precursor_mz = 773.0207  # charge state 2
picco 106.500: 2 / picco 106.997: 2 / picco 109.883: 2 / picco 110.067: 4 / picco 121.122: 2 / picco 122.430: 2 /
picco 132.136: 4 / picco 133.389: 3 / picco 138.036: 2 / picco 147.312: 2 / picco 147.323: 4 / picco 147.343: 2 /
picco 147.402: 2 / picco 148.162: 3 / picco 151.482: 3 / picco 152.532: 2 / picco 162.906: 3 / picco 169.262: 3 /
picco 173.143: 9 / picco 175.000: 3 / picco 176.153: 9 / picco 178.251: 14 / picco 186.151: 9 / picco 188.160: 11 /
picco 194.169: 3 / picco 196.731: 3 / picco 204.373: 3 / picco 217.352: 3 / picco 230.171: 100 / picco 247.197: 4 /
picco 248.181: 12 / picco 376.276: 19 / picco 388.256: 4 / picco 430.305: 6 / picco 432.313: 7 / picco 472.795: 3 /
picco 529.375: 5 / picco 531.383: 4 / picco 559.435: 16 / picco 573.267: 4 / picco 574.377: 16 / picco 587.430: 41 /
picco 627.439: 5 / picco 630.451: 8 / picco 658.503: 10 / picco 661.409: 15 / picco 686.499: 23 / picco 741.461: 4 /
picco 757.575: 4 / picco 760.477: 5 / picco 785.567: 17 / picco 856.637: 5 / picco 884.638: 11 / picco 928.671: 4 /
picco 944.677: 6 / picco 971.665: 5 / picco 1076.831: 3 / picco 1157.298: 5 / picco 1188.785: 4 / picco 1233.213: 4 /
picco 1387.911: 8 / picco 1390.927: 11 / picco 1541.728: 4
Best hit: [TMT6plex]-K[TMT6plex]VVVSPTK[TMT6plex], probability 0.99
Modified residues: a TMT 6/10/11-plex tag on the N-terminus, a TMT 6/10/11-plex tag on K1 and a TMT 6/10/11-plex tag on K8
Explained intensity: 56%
Protein match: Nucleolin (NCL, P19338)
Location: 63-70
Species: Homo sapiens
Order not fixed by the main ion series: P6-T7
Peak identities: 230.17 tag ion, 376.28 y1, 559.44 a1, 574.38 y3, 587.43 b1, 658.50 a2, 661.41 y4, 686.50 b2, 757.58 a3, 760.48 y5, 785.57 b3, 856.64 a4, 884.64 b4, 971.67 b5

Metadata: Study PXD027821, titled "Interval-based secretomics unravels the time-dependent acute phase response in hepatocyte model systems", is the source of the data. Material from Homo sapiens was analysed. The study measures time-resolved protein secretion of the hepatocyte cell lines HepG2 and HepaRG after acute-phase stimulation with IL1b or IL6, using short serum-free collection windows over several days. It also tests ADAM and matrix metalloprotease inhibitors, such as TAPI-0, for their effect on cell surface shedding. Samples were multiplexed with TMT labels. Enzymatic digestion was performed using trypsin. Acquisition was done on Q Exactive.